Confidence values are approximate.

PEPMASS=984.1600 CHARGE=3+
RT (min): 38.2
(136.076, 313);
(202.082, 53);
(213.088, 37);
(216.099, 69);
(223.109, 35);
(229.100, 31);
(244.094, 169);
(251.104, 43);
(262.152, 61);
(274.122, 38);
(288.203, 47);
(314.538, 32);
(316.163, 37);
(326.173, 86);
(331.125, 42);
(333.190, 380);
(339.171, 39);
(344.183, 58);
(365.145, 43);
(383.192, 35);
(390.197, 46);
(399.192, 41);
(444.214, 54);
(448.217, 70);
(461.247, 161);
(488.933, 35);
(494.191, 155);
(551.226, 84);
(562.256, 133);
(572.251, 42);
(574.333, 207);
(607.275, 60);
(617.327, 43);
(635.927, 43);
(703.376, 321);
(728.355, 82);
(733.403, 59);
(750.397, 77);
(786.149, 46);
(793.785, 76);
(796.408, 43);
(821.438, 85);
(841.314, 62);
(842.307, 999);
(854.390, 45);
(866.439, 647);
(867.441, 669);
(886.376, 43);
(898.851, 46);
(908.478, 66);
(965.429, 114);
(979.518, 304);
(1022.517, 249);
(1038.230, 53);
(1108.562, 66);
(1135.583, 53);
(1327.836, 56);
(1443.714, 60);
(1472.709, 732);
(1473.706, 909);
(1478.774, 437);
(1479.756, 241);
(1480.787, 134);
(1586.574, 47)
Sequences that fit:
  RILVFGGMVEYGRYSNELYELQASR (fairly high)
Chemical formula: C132H204N36O39S; Calculated mass: 2949.4807 Da; Precursor mass error: -7.6 ppm; Intensity explained: 63%; Bond coverage: 10 of 24; Taxon: Homo sapiens; Neutral mass: 2949.458 Da
Peak annotations:
262.152,y2
333.190,y3
461.247,y4
574.333,y5
703.376,y6
866.439,y7
979.518,y8
1108.562,y9
1472.709,y12
1478.774,b13
821.438,b14++
316.163,y3-NH3
444.214,y4-NH3
728.355,y12-NH3++
202.082,SN internal
216.099,NE-CO internal
223.109,YS-CO internal
244.094,NE internal
251.104,YS internal
331.125,SNE internal
365.145,YSN internal
494.191,YSNE internal
136.076,Imm-Y
867.441,y7 iso1
1473.706,y12 iso1

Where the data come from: Material from Homo sapiens was analysed. The spectra were recorded with HCD fragmentation.